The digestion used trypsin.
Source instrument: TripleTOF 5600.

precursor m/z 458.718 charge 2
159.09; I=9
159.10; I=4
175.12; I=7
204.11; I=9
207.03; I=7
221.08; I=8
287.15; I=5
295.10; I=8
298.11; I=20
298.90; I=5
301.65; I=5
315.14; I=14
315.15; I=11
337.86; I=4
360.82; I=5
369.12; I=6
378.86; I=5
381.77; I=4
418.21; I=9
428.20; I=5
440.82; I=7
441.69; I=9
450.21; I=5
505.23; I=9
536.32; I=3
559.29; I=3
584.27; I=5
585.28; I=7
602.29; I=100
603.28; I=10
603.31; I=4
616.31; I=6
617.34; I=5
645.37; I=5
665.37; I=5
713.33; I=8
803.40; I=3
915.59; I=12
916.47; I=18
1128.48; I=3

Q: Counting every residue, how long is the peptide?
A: Number of residues: 8.

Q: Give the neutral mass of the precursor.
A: By the relation M = (m/z − 1.00728) × 2, M is 915.421 Da.

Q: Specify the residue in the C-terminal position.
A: The residue is arginine (R).

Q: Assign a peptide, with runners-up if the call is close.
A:
1. WQPSGADR [95%]

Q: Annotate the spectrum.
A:
| m/z | ion |
|---|---|
| 175.12 | y1 |
| 418.21 | y4 |
| 505.23 | y5 |
| 602.29 | y6 |
| 301.65 | y6(2+) |
| 315.15 | b2 |
| 584.27 | y6-H2O |
| 713.33 | y7-NH3 |
| 298.11 | b2-NH3 |
| 287.15 | a2 |
| 450.21 | prec-NH3(2+) |

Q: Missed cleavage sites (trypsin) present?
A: Zero missed sites.